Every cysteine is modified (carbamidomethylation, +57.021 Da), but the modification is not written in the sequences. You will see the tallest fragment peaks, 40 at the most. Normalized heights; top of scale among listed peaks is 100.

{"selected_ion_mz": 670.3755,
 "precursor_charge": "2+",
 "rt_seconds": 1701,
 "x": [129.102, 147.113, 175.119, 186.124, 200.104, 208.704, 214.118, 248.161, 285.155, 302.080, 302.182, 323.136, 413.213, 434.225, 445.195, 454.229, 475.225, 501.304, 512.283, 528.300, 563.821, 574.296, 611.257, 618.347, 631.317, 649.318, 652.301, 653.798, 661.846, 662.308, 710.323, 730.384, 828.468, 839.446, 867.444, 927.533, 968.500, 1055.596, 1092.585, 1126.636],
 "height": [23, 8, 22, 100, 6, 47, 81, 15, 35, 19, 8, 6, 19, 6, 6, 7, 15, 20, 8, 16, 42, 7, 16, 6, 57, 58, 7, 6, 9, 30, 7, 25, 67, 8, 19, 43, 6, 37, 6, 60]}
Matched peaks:
147.11 y1
248.16 y2
501.30 y5
828.47 y8
927.53 y9
1055.60 y10
528.30 y10^2
1126.64 y11
563.82 y11^2
214.12 b2
285.16 b3
413.21 b4
512.28 b5
839.45 b8
1092.59 b11
129.10 y1-H2O
186.12 a2
200.10 int AQ
Top hit: NVAQVGNRPGVTK
Confidence: 99%
Also possible: nothing close
Modified residues: none
Elemental formula: C56H98N20O18
Calculated mass: 1338.7368 Da
Precursor mass error: -0.3 ppm
Intensity explained: 60%
Cleavages seen: 7 of 12
Source protein: Ribosome biogenesis GTPase A (BSQ49_06300, A0A3S6QP83)
Organism: Liquorilactobacillus hordei
Order not shown by the fragments: N1-V2, G6-R8, P9-V11

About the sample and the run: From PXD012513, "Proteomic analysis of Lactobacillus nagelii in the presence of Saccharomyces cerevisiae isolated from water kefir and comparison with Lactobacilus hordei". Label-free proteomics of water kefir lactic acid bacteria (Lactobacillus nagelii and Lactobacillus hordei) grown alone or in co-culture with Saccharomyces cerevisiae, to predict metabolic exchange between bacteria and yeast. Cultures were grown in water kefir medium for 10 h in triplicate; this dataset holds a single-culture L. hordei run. The protein sample was treated with trypsin for digestion. These are HCD spectra acquired on Q Exactive HF.